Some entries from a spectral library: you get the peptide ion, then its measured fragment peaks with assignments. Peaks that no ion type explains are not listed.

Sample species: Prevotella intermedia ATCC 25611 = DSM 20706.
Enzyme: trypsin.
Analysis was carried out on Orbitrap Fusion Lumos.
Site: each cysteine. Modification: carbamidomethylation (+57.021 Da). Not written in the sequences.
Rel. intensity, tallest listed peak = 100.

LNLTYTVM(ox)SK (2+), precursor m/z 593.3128
[86.096, 41] "imm(L/I)";
[129.102, 20] "y1-H2O";
[130.086, 7] "y1-NH3";
[136.076, 17] "imm(Y)";
[147.113, 12] "y1";
[200.139, 22] "a2";
[211.108, 20] "b2-NH3";
[215.139, 8] "internal-LT";
[228.134, 100] "b2";
[234.145, 7] "y2";
[247.111, 8] "internal-VM(ox)";
[265.119, 5] "internal-TY";
[317.182, 10] "y3-CH4SO";
[341.218, 8] "b3";
[348.157, 4] "internal-TVM(ox)";
[381.180, 26] "y3";
[416.250, 6] "y4-CH4SO";
[425.239, 7] "b4-NH3";
[480.249, 14] "y4";
[517.299, 8] "y5-CH4SO";
[527.767, 5] "y9-H2O++";
[581.296, 24] "y5";
[584.311, 5] "precursor-H2O++";
[680.361, 28] "y6-CH4SO";
[744.359, 49] "y6";
[781.408, 25] "y7-CH4SO";
[845.407, 42] "y7";
[894.492, 18] "y8-CH4SO";
[958.490, 26] "y8";
[1008.534, 4] "y9-CH4SO";
[1072.532, 9] "y9"
Estimated confidence: secure, 99%

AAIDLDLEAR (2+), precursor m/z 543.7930
[86.097, 77] "imm(L/I)";
[102.055, 3] "imm(E)";
[115.087, 20] "a2";
[143.082, 21] "b2";
[157.135, 9] "internal-AI-CO";
[175.120, 8] "y1";
[185.130, 4] "internal-AI";
[201.125, 9] "internal-ID-CO";
[229.120, 18] "internal-ID";
[243.135, 1] "internal-LE";
[246.158, 17] "y2";
[256.168, 7] "b3";
[300.158, 8] "internal-AID";
[342.203, 1] "internal-IDL";
[344.148, 3] "internal-DLD";
[371.196, 12] "b4";
[375.202, 7] "y3";
[457.234, 3] "internal-IDLD";
[488.287, 28] "y4";
[603.315, 40] "y5";
[716.400, 47] "y6";
[813.419, 3] "y7-H2O";
[814.407, 3] "y7-NH3";
[831.428, 100] "y7";
[944.513, 27] "y8";
[1015.550, 3] "y9"
Estimated confidence: secure, 99%

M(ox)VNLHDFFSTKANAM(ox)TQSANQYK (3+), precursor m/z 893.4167
[110.071, 22] "imm(H)";
[120.080, 15] "imm(F)";
[129.102, 100] "y1-H2O";
[130.086, 21] "y1-NH3";
[136.076, 31] "imm(Y)";
[147.113, 33] "y1";
[183.113, 16] "b2-CH4SO";
[200.139, 10] "internal-KA";
[219.116, 50] "a2";
[230.150, 15] "internal-TK";
[243.109, 11] "internal-NQ";
[247.111, 41] "b2";
[253.093, 19] "internal-HD";
[297.156, 39] "b3-CH4SO";
[310.176, 43] "y2";
[361.154, 51] "b3";
[420.225, 12] "y3-H2O";
[421.209, 17] "y3-NH3";
[438.236, 11] "y3";
[474.240, 14] "b4";
[552.279, 29] "y4";
[583.302, 14] "a5";
[611.298, 16] "b5";
[623.316, 19] "y5";
[662.327, 14] "b6-CH4SO";
[695.332, 13] "b12-H2O++";
[704.341, 10] "b12++";
[710.348, 39] "y6";
[726.328, 23] "b6";
[761.361, 10] "b13++";
[809.397, 15] "b7-CH4SO";
[821.385, 23] "y7-NH3";
[838.404, 27] "y7";
[845.402, 11] "a7";
[872.084, 16] "precursor-CH4SO+++";
[872.420, 29] "precursor-CH4SO+++ 13C";
[873.401, 25] "b7";
[939.454, 43] "y8";
[956.463, 16] "b8-CH4SO";
[1020.465, 21] "b8";
[1022.490, 26] "y9-CH4SO";
[1086.492, 13] "y9";
[1089.487, 11] "b9-H2O";
[1093.529, 21] "y10-CH4SO";
[1107.495, 10] "b9";
[1157.529, 20] "y10";
[1190.538, 16] "b10-H2O";
[1207.570, 27] "y21-H2O++";
[1271.571, 11] "y11";
[1278.608, 21] "y12-CH4SO";
[1342.611, 15] "y12"
Estimated confidence: secure, 99%